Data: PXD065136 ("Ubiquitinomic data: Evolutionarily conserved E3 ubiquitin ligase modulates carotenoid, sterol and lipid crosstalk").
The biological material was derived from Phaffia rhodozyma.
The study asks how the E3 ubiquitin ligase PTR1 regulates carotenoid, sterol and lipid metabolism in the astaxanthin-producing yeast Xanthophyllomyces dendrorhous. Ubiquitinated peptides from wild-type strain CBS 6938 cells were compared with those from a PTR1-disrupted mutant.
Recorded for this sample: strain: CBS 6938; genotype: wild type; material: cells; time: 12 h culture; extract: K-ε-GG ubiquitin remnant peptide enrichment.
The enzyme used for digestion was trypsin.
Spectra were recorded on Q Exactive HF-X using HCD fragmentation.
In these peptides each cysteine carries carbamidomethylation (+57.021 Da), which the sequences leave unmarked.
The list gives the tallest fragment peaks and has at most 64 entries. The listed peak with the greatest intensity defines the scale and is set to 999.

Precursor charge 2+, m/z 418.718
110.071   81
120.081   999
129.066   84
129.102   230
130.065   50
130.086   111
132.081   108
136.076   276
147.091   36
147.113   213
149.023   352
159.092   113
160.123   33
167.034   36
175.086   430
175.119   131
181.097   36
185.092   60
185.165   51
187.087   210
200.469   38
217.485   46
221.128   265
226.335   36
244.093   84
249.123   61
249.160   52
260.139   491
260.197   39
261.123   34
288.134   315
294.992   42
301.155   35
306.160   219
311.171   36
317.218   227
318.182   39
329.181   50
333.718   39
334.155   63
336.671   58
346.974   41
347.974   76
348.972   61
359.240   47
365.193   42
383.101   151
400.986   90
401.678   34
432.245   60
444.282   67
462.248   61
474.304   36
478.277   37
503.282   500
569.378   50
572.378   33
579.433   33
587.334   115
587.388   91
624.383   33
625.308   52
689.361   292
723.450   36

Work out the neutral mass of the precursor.
The m/z less the proton mass (1.00728), all multiplied by 2, is 835.421 Da.

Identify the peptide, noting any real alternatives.
FWADGLK (99%)

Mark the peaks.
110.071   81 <unknown>
120.081   999 <imm(F)>
129.066   84 <unknown>
129.102   230 <y(1)-H2O>
130.065   50 <unknown>
130.086   111 <y(1)-NH3>
132.081   108 <unknown>
136.076   276 <unknown>
147.091   36 <unknown>
147.113   213 <y(1)>
149.023   352 <unknown>
159.092   113 <imm(W)>
160.123   33 <unknown>
167.034   36 <unknown>
175.086   430 <unknown>
175.119   131 <unknown>
181.097   36 <unknown>
185.092   60 <unknown>
185.165   51 <unknown>
187.087   210 <unknown>
200.469   38 <unknown>
217.485   46 <unknown>
221.128   265 <unknown>
226.335   36 <unknown>
244.093   84 <int ADG>
249.123   61 <unknown>
249.160   52 <unknown>
260.139   491 <unknown>
260.197   39 <y(2)>
261.123   34 <unknown>
288.134   315 <unknown>
294.992   42 <unknown>
301.155   35 <unknown>
306.160   219 <a(2)>
311.171   36 <unknown>
317.218   227 <y(3)>
318.182   39 <unknown>
329.181   50 <unknown>
333.718   39 <unknown>
334.155   63 <b(2)>
336.671   58 <y(6)-NH3 2+>
346.974   41 <unknown>
347.974   76 <unknown>
348.972   61 <unknown>
359.240   47 <unknown>
365.193   42 <unknown>
383.101   151 <unknown>
400.986   90 <unknown>
401.678   34 <unknown>
432.245   60 <y(4)>
444.282   67 <unknown>
462.248   61 <unknown>
474.304   36 <unknown>
478.277   37 <unknown>
503.282   500 <y(5)>
569.378   50 <unknown>
572.378   33 <unknown>
579.433   33 <unknown>
587.334   115 <unknown>
587.388   91 <unknown>
624.383   33 <unknown>
625.308   52 <unknown>
689.361   292 <y(6)>
723.450   36 <unknown>

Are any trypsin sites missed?
There are none.

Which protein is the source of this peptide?
Translationally-controlled tumor protein homolog (A0A0F7SIL0), residues 159 to 165.